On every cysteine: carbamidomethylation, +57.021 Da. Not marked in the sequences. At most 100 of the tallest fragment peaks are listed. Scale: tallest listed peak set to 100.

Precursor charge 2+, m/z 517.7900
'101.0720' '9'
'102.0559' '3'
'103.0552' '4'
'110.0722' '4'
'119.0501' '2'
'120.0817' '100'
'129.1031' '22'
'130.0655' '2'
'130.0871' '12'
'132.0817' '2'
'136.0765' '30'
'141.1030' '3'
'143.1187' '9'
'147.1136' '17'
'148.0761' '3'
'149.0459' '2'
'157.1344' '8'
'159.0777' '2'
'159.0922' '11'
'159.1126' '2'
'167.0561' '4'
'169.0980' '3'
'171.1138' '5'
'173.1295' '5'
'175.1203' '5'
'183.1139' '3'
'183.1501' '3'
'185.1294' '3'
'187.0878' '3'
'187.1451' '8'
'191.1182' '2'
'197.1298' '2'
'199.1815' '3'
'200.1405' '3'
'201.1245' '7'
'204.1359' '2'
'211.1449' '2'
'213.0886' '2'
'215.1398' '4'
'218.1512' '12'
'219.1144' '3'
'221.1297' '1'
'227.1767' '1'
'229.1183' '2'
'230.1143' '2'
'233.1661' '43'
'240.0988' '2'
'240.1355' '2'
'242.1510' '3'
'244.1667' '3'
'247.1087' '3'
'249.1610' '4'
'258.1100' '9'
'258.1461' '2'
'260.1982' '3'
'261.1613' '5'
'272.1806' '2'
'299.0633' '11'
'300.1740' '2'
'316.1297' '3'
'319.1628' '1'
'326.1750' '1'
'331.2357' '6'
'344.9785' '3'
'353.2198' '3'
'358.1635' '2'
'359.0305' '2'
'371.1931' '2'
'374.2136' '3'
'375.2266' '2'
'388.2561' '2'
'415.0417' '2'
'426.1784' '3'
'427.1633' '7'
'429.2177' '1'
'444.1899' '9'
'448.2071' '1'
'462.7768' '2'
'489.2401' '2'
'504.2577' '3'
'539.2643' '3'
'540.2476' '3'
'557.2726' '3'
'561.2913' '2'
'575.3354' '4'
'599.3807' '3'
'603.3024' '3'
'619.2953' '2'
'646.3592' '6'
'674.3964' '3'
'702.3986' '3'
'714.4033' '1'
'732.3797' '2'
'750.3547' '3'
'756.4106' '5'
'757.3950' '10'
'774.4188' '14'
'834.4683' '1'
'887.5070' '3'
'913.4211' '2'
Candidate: FIQEWLAK [99%]
Modified residues: none
Chemical formula: C51H75N11O12
Intensity explained: 59%
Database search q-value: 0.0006
From protein: F1F0 ATP synthase subunit k (ATP19, A0A1D8PFD4)
Position in protein: 54-61
Fragment assignments:
| m/z | ion |
|---|---|
| 147.1136 | y_1 |
| 218.1512 | y_2 |
| 331.2357 | y_3 |
| 646.3592 | y_5 |
| 774.4188 | y_6 |
| 887.5070 | y_7 |
| 261.1613 | b_2 |
| 129.1031 | y_1-H2O |
| 130.0871 | y_1-NH3 |
| 200.1405 | y_2-H2O |
| 201.1245 | y_2-NH3 |
| 756.4106 | y_6-H2O |
| 757.3950 | y_6-NH3 |
| 233.1661 | a_2 |
| 157.1344 | internal-LA-CO |
| 185.1294 | internal-LA |
| 230.1143 | internal-QE-CO |
| 240.0988 | internal-QE-H2O |
| 242.1510 | internal-IQ |
| 258.1100 | internal-QE |
| 300.1740 | internal-WL |
| 316.1297 | internal-EW |
| 371.1931 | internal-IQE |
| 426.1784 | internal-QEW-H2O |
| 429.2177 | internal-EWL |
| 444.1899 | internal-QEW |
| 557.2726 | internal-IQEW |
| 101.0720 | imm Q |
| 102.0559 | imm E |
| 120.0817 | imm F |
| 159.0922 | imm W |

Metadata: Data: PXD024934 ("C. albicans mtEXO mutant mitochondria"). Sample origin: Candida albicans. The protease used was trypsin. Instrument: LTQ Orbitrap Elite (fragmentation by HCD).